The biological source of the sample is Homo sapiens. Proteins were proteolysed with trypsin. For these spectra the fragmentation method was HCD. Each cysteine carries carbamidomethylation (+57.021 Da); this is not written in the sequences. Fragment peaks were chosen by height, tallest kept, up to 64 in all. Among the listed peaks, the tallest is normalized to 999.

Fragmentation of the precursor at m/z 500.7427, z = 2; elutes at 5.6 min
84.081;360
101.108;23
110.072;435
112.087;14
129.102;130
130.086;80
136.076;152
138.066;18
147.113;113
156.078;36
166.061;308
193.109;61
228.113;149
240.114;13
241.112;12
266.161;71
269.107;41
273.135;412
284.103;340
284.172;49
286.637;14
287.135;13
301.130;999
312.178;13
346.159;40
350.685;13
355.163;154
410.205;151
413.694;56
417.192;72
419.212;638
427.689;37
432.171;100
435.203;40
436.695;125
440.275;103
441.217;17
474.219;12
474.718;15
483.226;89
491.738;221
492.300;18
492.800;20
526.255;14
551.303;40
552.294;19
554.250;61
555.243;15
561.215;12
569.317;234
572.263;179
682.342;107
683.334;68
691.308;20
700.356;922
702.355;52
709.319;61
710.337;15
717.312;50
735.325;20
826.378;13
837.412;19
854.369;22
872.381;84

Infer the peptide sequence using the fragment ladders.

For the precursor at m/z 500.7427 in charge state 2+, the neutral mass is 999.471 Da.

y fragments, read from the C-terminus, starting with one water and one proton (19.018):
y1 147.113: +128.095 = K
y2 284.172: +137.059 = H
y3 440.275: +156.103 = R
y4 569.317: +129.042 = E
y5 700.356: +131.039 = M
y6 837.412: +137.056 = H
Subtract the last y ion from the whole peptide (MH+): 163.07 = Y

Starting from a proton (1.007), the b series reads from the N-terminus:
b2 301.130: +300.123 = a gap, perhaps H + Y, or N + W
b3 432.171: +131.041 = M
b4 561.215: +129.044 = E
b5 717.312: +156.097 = R
b6 854.369: +137.057 = H
From: last b ion; to: whole peptide (MH+ - H2O); difference: 128.10 = K

Answer: the peptide is YHMERHK, with calculated mass 999.471 Da.

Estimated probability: 0.99
Fragment assignments:
m/z 84.081: K-NH3 immonium
m/z 101.108: K immonium
m/z 110.072: H immonium
m/z 112.087: R-NH3 immonium
m/z 129.102: y1-H2O
m/z 130.086: y1-NH3
m/z 136.076: Y immonium
m/z 147.113: y1
m/z 241.112: int. HM-CO
m/z 266.161: y2-H2O
m/z 269.107: int. HM
m/z 273.135: a2
m/z 284.172: y2
m/z 301.130: b2
m/z 350.685: y5^2
m/z 410.205: y6-H2O^2
m/z 417.192: int. MER
m/z 419.212: y6^2
m/z 427.689: b6^2
m/z 432.171: b3
m/z 440.275: y3
m/z 491.738: prec-H2O^2
m/z 551.303: y4-H2O
m/z 552.294: y4-NH3
m/z 554.250: int. HMER
m/z 561.215: b4
m/z 569.317: y4
m/z 682.342: y5-H2O
m/z 683.334: y5-NH3
m/z 700.356: y5
m/z 717.312: b5
m/z 826.378: a6
m/z 837.412: y6
m/z 854.369: b6